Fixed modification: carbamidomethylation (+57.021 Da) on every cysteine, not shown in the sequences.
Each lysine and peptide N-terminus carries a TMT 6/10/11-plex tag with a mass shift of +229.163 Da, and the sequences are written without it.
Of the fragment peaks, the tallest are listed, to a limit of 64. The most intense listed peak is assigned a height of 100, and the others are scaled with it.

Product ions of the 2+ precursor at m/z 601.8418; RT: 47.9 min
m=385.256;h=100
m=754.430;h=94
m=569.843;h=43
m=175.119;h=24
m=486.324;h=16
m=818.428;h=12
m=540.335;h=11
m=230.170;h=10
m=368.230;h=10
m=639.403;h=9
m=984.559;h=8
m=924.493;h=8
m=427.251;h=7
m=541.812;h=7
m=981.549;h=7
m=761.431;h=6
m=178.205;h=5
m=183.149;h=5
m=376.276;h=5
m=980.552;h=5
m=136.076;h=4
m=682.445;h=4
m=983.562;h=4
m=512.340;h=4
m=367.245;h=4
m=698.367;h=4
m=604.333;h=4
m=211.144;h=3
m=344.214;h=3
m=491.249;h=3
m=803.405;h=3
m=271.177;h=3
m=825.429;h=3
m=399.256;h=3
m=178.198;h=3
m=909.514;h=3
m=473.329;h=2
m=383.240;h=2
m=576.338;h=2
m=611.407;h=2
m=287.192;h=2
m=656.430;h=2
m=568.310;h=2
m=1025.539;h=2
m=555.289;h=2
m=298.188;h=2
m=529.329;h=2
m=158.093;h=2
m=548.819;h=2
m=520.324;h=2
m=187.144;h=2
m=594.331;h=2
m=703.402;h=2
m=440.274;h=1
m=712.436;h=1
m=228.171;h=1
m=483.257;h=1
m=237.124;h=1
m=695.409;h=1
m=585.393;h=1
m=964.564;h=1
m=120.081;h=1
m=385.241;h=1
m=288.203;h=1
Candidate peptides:
- GGM(ox)IVDPLR (prob. 0.99)
Molecular formula: C49[13C]4H92N13[15N]O15S; Mass error: -0.1 ppm; Matched intensity: 71%; Cleavages seen: 8 of 8; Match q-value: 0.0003; Source protein: Proteasome inhibitor PI31 subunit (Psmf1, Q8BHL8); Organism: Mus musculus; Observed mass: 1201.669 Da
Annotation:
m=385.256;h=100 y3
m=754.430;h=94 b6-CH4SO
m=569.843;h=43 parent-CH4SO++
m=175.119;h=24 y1
m=486.324;h=16 unassigned
m=818.428;h=12 b6
m=540.335;h=11 b4-CH4SO
m=230.170;h=10 intact tag
m=368.230;h=10 y3-NH3
m=639.403;h=9 b5-CH4SO
m=984.559;h=8 unassigned
m=924.493;h=8 unassigned
m=427.251;h=7 b3-CH4SO
m=541.812;h=7 unassigned
m=981.549;h=7 unassigned
m=761.431;h=6 unassigned
m=178.205;h=5 unassigned
m=183.149;h=5 unassigned
m=376.276;h=5 unassigned
m=980.552;h=5 unassigned
m=136.076;h=4 unassigned
m=682.445;h=4 unassigned
m=983.562;h=4 unassigned
m=512.340;h=4 unassigned
m=367.245;h=4 y3-H2O
m=698.367;h=4 unassigned
m=604.333;h=4 b4
m=211.144;h=3 unassigned
m=344.214;h=3 b2
m=491.249;h=3 b3
m=803.405;h=3 unassigned
m=271.177;h=3 y2-NH3
m=825.429;h=3 unassigned
m=399.256;h=3 unassigned
m=178.198;h=3 unassigned
m=909.514;h=3 unassigned
m=473.329;h=2 unassigned
m=383.240;h=2 unassigned
m=576.338;h=2 a4
m=611.407;h=2 unassigned
m=287.192;h=2 b1
m=656.430;h=2 unassigned
m=568.310;h=2 unassigned
m=1025.539;h=2 unassigned
m=555.289;h=2 unassigned
m=298.188;h=2 unassigned
m=529.329;h=2 unassigned
m=158.093;h=2 y1-NH3
m=548.819;h=2 unassigned
m=520.324;h=2 unassigned
m=187.144;h=2 unassigned
m=594.331;h=2 unassigned
m=703.402;h=2 b5
m=440.274;h=1 unassigned
m=712.436;h=1 y6
m=228.171;h=1 unassigned
m=483.257;h=1 y4-NH3
m=237.124;h=1 unassigned
m=695.409;h=1 y6-NH3
m=585.393;h=1 unassigned
m=964.564;h=1 b8-CH4SO
m=120.081;h=1 unassigned
m=385.241;h=1 unassigned
m=288.203;h=1 y2

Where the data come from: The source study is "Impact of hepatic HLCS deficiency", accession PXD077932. In terms of species, the sample is from Mus musculus. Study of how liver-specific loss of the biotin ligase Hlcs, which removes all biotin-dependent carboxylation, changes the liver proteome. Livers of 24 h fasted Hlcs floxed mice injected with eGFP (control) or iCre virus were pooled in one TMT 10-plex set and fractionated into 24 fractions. The sample: run type: fraction series; material: liver; genotype: Hlcs floxed; time: 24 h fasted; tmt mix: eGFP-injected control and iCre-injected Hlcs liver knockout; fraction: 16. The protease here was trypsin. MS/MS on Orbitrap Fusion Lumos, fragmentation by HCD.